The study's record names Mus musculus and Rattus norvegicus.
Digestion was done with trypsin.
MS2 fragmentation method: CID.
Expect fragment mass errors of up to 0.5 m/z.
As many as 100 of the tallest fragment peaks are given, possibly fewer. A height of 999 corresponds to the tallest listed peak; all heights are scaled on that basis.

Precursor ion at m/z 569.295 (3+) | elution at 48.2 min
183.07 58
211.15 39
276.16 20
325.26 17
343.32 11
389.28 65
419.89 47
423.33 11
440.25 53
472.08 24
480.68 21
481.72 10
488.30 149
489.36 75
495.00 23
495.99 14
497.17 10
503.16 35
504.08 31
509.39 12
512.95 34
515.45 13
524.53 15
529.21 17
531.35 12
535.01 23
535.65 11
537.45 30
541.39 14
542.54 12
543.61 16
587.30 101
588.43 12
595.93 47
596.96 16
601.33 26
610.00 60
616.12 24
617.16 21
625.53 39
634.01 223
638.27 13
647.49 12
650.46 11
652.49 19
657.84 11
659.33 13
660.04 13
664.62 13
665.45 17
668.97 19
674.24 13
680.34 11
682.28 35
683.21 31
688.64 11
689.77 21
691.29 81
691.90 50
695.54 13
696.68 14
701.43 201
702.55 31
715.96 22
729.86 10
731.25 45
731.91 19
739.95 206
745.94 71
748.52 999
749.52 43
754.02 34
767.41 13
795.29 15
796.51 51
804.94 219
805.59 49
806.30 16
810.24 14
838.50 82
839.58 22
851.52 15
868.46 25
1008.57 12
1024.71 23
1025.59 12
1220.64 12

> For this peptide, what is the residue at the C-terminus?
Arginine, written R.

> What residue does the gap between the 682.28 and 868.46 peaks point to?
For a gap of 186.18, the match is tryptophan (W), with residue mass 186.08.

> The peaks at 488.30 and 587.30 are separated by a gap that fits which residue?
Gap: 99.00 | Match: valine (V) | Residue mass: 99.07

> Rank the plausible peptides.
PLNDNQWHNVVITR 0.99

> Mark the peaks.
| m/z | ion |
|---|---|
| 276.16 | y2+ |
| 389.28 | y3+ |
| 488.30 | y4+ |
| 587.30 | y5+ |
| 701.43 | y6+ |
| 838.50 | y7+ |
| 419.89 | y7++ |
| 1024.71 | y8+ |
| 512.95 | y8++ |
| 634.01 | y10++ |
| 691.29 | y11++ |
| 748.52 | y12++ |
| 804.94 | y13++ |
| 211.15 | b2+ |
| 440.25 | b4+ |
| 682.28 | b6+ |
| 868.46 | b7+ |
| 503.16 | b8++ |
| 610.00 | b10++ |
| 715.96 | b12++ |
| 183.07 | a2+ |
| 588.43 | y5+ isotope |
| 702.55 | y6+ isotope |
| 839.58 | y7+ isotope |
| 1025.59 | y8+ isotope |

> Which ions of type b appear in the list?
b2, b4, b6, b7, b8, b10 and b12.

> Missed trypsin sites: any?
No site was missed.

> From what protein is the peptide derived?
Neurexin-3 (Nrxn3, Q6P9K9, Mus musculus), residues 948 to 961; number of other genes with the same peptide: 3.